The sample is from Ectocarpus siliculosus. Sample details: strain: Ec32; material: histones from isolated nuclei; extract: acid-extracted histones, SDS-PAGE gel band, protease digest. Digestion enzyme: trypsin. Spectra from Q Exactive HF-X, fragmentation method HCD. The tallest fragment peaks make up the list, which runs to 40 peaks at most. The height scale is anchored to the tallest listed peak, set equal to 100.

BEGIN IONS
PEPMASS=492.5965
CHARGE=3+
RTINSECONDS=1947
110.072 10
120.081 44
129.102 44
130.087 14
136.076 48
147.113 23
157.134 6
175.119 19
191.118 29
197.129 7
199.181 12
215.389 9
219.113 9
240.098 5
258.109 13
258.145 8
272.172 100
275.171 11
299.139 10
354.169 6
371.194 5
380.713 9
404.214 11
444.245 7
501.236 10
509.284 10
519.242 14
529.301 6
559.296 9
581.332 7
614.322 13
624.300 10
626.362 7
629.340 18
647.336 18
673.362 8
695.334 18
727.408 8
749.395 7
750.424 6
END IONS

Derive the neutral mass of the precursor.
Using (m/z − 1.00728) × 3, the mass is 1474.768 Da.

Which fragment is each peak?
110.072 = immonium H, 120.081 = immonium F, 129.102 = y1-H2O, 130.087 = y1-NH3, 147.113 = y1, 191.118 = a2, 219.113 = b2, 240.098 = internal-AEG-H2O, 258.109 = internal-AEG, 258.145 = y2-NH3, 275.171 = y2, 371.194 = internal-AEGI, 444.245 = y8 2+, 509.284 = y4, 529.301 = y10 2+, 629.340 = y12 2+, 750.424 = y7

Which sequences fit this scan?
AFAEGIHAAVPHQK [0.99]

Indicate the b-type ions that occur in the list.
b2.

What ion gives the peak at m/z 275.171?
The peak at m/z 275.171 is y2: the last 2 residues (QK), charge 1+.